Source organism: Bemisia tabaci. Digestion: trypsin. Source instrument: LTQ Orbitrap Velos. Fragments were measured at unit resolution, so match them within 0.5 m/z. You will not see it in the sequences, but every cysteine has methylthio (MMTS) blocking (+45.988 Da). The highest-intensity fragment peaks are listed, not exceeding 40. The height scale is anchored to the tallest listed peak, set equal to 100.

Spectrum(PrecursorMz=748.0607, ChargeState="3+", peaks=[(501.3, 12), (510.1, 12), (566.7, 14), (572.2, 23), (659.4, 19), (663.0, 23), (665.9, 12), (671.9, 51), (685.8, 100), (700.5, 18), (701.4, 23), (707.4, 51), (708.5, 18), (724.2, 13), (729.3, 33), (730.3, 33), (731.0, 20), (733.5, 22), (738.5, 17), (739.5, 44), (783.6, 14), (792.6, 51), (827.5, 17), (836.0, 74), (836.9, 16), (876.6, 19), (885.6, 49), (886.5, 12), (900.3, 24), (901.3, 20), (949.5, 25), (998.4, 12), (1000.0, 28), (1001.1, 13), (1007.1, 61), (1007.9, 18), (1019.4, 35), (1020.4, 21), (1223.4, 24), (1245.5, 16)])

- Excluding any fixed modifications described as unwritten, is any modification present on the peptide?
  No reportable modification.

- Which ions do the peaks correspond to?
  572.2 b5, 659.4 b6, 671.9 y13^2, 700.5 y14^2, 707.4 y7, 708.5 y7 M+1, 792.6 y16^2, 836.0 y17^2, 885.6 y18^2, 900.3 b9, 949.5 y19^2 or b19^2, 1000.0 b20^2, 1007.1 y20^2, 1019.4 y10, 1020.4 y10 M+1, 1223.4 b12, 1245.5 y12

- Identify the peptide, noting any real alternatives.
  * TQDKVSPSGPPEPSKPPAPTPK (99%)

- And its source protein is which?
  arginine kinase (BEMITA_LOCUS9986, A0A9P0CE32), residues 32 to 53.

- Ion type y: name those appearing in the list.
  y7, y10, y12, y13, y14, y16, y17, y18 and y20.

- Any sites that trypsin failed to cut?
  The chain stayed uncut after K4, which makes 1.

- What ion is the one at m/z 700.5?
  The peak at m/z 700.5 comes from y14^2, that is, the last 14 residues (GPPEPSKPPAPTPK), charge 2+.